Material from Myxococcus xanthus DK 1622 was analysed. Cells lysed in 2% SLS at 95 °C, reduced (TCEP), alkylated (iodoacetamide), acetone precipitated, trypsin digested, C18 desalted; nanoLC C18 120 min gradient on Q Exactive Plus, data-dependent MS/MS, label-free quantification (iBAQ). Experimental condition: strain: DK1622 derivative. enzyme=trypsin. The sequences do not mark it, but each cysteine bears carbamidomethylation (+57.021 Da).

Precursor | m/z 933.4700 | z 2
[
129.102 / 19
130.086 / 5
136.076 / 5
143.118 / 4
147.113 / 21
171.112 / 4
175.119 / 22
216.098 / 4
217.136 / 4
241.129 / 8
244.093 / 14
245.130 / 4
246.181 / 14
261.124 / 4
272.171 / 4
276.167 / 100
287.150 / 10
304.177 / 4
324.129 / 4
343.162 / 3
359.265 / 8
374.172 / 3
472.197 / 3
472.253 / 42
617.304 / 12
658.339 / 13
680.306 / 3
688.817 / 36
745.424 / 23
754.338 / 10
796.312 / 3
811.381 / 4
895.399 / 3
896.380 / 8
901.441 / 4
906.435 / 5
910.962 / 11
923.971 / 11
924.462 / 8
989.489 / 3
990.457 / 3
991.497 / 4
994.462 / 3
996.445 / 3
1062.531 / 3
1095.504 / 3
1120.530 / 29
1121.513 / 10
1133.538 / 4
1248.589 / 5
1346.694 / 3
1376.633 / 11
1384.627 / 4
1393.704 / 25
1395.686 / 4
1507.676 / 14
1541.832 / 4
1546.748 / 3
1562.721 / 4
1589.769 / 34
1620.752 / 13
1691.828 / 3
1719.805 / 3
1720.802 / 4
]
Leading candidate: FRPTDLGNMTNEMLVK (99%)
Molecular formula: C80H132N22O25S2; Error: +4.2 ppm; Explained intensity: 29%; Backbone bonds with an ion: 7 of 15; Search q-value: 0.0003; Protein match: DNA topoisomerase 1 (topA, Q1D812); Location: 982-997
Annotation: y1-18 129.102 | y1-17 130.086 | y1 147.113 | y2 246.181 | b2-17 287.150 | b2 304.177 | y3 359.265 | internal EML 374.172 | b5 617.304 | b12-17(2+) 680.306 | b12(2+) 688.817 | b13(2+) 754.338 | precursor-18(2+) 924.462 | b10 1133.538 | b12 1376.633 | b13 1507.676 | b14 1620.752
Probably mixed in: TRVDGTFEVDLLGADTR (2+, m/z 932.98): y1 175.119 | y2 276.167 | b4 472.253 | y7 745.424 | b8 906.435 | b10 1120.530 | b12 1346.694 | y13 1393.704